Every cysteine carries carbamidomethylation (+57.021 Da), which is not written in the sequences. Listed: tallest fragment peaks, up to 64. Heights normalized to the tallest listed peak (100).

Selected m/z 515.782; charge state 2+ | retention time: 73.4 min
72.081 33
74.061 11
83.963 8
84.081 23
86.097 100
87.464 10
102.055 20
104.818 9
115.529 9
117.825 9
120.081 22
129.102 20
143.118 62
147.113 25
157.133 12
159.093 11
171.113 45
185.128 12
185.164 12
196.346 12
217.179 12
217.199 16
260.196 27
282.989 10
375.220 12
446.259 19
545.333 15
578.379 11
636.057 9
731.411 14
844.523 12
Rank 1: GLEWVAN[+0.9840]IK
Chance of being right: 0.99
Monoisotopic mass: 1029.5495 Da; Explained intensity: 68%; Bonds covered: 7 of 8; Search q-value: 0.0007; Protein's organism: Homo sapiens
What each peak is: {"72.081": "imm V", "84.081": "imm K-17", "86.097": "imm L/I", "102.055": "imm E", "129.102": "y1-18", "143.118": "a2", "147.113": "y1", "159.093": "imm W", "171.113": "b2", "260.196": "y2", "375.220": "y3", "446.259": "y4", "545.333": "y5", "731.411": "y6"}

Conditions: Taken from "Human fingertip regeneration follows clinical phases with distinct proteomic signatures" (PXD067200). The biological material was derived from Homo sapiens. Conditions of this sample: material: wound fluid; clinical group: fingertip amputation wound; treatment: silicone finger cap. Proteins were digested with trypsin. Spectra from Q Exactive HF.